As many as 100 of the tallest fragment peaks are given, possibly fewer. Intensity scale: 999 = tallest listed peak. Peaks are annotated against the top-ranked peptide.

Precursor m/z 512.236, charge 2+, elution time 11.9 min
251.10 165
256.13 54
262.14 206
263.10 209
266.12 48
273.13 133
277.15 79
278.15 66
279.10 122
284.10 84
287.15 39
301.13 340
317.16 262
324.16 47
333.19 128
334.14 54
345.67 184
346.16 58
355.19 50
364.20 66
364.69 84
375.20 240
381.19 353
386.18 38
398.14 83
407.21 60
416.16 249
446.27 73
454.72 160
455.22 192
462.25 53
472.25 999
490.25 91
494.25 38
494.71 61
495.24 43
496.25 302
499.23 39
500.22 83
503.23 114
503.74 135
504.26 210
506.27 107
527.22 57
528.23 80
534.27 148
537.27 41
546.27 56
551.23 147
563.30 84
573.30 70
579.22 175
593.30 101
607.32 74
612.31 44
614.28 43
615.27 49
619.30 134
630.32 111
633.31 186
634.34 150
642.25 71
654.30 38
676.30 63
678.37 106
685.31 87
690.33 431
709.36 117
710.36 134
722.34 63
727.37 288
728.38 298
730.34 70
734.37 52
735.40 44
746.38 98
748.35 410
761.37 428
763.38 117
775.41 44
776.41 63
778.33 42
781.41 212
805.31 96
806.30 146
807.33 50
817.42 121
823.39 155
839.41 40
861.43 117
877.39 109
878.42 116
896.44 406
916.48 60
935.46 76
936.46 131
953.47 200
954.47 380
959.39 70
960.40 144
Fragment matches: y3 = 333.19, y4 = 496.25, y5 = 633.31, y5^2 = 317.16, y6 = 690.33, y6^2 = 345.67, y7 = 761.37, y7^2 = 381.19, y8^2 = 454.72, b2 = 263.10, b3 = 334.14, parent-18^2 = 503.23, internal AGH = 266.12, parent-18^2 13C = 503.74
Call: N(deam)FAGHYSAR
Confidence in the match: secure
PTMs: deamidation on N1; Elemental formula: C45H62N14O14; Cleavages seen: 6 of 8; Residues whose order the peaks leave open: S7-R9

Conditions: The biological material was derived from Myxococcus xanthus. Recorded for this sample: material: cells; treatment: biotin 100 µM and cephalexin 35 µg/ml; time: 4 h; medium: 1% CTT liquid medium; extract: streptavidin enrichment of biotinylated proteins, on-bead tryptic digest. Protease: trypsin. Instrument: Orbitrap Exploris 480; fragmentation: HCD.